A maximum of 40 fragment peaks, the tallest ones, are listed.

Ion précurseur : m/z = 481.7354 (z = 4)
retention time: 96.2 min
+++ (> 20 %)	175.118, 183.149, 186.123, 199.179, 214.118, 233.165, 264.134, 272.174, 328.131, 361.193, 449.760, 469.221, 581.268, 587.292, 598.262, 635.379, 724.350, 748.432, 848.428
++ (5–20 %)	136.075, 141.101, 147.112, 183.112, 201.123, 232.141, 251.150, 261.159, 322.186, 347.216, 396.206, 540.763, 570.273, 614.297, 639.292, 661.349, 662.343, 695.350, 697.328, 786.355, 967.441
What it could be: {"LHAM[+15.9949]EVFLNEHPEWR": 0.99}
Modifications: oxidation on M4 | Formula: C87H126N24O24S | Calculated mass: 1922.9098 Da | Mass error: +1.4 ppm | Explained intensity: 36% | Bond coverage: 11 of 14 | Neutral mass: 1922.912 Da
Peak annotations: 175.118 y1+ | 251.150 b2+ | 322.186 b3+ | 361.193 y2+ | 469.221 b4+ | 540.763 y8++ | 570.273 a5+ | 587.292 y4+ | 598.262 b5+ | 614.297 y9++ | 697.328 b6+ | 724.350 y5+ | 967.441 y7+

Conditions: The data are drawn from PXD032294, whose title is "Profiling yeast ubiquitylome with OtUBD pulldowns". Species of origin: Saccharomyces cerevisiae. Sample details: material: whole cell lysate, affinity pulldown eluate; medium: YPD; time: mid-exponential phase. The protease used was trypsin. The experiment used Q Exactive as its mass spectrometer.